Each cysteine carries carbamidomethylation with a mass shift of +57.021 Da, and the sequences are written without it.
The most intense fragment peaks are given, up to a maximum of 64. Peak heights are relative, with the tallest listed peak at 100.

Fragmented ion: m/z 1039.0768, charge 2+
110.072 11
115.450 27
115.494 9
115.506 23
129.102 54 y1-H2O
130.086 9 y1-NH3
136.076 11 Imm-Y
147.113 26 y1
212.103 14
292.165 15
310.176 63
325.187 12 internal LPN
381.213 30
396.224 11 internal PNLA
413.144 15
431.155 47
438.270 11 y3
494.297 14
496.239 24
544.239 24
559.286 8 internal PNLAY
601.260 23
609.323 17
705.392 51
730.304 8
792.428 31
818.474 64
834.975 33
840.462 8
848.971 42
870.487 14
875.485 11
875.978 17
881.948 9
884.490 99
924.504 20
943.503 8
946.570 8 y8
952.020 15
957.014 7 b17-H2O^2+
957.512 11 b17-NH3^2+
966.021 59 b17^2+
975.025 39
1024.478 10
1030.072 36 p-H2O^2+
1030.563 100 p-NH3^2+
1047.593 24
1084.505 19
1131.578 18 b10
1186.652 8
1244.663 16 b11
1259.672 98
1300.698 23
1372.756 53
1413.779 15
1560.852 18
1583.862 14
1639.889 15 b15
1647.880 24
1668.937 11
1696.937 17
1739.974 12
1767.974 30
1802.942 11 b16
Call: TSLSFLNRPDLPNLAYKK
Assignment confidence: 0.90
Alternatives: -
Mods: none
Molecular formula: C95H153N25O27
Theoretical neutral mass: 2076.1368 Da
Precursor error: +1.1 ppm
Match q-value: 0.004
Source protein: Palmitoyl-protein thioesterase ABHD10, mitochondrial (ABHD10, Q9NUJ1)
Organism: Homo sapiens
Stretches of unproven order: T1-D10, P12-A15

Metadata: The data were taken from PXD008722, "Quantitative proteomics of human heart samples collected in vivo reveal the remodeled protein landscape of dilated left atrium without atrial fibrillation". The sample material stems from Homo sapiens. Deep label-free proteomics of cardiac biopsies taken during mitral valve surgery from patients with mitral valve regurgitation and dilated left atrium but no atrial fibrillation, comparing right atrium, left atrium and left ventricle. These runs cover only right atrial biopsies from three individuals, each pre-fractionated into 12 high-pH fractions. The enzyme used for digestion was trypsin. The measurements used Q Exactive as the mass spectrometer and HCD for fragmentation.